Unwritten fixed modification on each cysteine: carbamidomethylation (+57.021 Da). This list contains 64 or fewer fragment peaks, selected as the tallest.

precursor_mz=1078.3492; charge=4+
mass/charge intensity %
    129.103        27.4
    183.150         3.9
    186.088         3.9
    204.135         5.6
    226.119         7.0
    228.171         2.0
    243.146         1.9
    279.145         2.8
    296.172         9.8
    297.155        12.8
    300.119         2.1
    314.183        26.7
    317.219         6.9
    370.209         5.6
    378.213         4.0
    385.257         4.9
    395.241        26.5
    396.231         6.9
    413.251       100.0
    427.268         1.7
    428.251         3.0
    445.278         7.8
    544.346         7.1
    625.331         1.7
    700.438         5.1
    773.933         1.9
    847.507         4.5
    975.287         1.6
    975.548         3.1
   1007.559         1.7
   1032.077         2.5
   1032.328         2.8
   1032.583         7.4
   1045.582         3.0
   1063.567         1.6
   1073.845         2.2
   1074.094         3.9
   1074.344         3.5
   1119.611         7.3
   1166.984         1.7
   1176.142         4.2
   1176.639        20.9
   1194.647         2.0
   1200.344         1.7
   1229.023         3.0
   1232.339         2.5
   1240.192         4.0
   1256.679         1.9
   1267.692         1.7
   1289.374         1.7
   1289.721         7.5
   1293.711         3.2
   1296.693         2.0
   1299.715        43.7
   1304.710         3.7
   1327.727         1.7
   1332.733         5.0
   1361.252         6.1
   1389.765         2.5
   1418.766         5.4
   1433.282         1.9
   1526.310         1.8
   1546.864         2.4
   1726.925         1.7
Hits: {"ANKVPDSVSLGNGIWELKREEITLLKELGSGQFGVVQLGK with an M+1 precursor": "85%", "ANKVPDSVSLGN(+0.98)GIWELKREEITLLKELGSGQFGVVQLGK": "5%"}
The 1 Da shift has two readings: isotope or deamidation.
Modifications: none | Elemental formula: C193H318N52O59 | Monoisotopic mass: 4308.3482 Da | Share of listed intensity explained: 81% | Backbone bonds with an ion: 17 of 39 | Protein match: Cytoplasmic tyrosine-protein kinase BMX (BMX, P51813) | Residues: 396-435 | Taxon: Homo sapiens | Observed mass: 4309.368 Da (M+1 peak) | Residues the ladder does not order: A1-N2, P5-D6, S7-V8, S9-L25, G31-Q32, G34-V35, G39-K40
Assignments (first sequence): 204.135 (y2+); 317.219 (y3+); 445.278 (y4+); 544.346 (y5+); 700.438 (y7+); 847.507 (y8+); 1032.583 (y10+); 1119.611 (y11+); 1176.639 (y12+); 1289.721 (y13+); 1418.766 (y14+); 1546.864 (y15+); 773.933 (y15++); 1166.984 (y32+++); 1229.023 (y34+++); 1299.715 (y36+++); 1332.733 (y37+++); 186.088 (b2+); 314.183 (b3+); 413.251 (b4+); 625.331 (b6+); 1007.559 (b27+++); 129.103 (y1-H2O+); 427.268 (y4-H2O+); 428.251 (y4-NH3+); 296.172 (b3-H2O+); 297.155 (b3-NH3+); 395.241 (b4-H2O+); 385.257 (a4+); 1073.845 (prec-NH3++++); 228.171 (internal-KV); 243.146 (internal-NK); 300.119 (internal-PDS); 1074.094 (prec-NH3++++ isotope); 1074.344 (prec-NH3++++ 2nd isotope)

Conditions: Taxonomy: Homo sapiens. Protease: trypsin. The spectra were recorded with HCD fragmentation.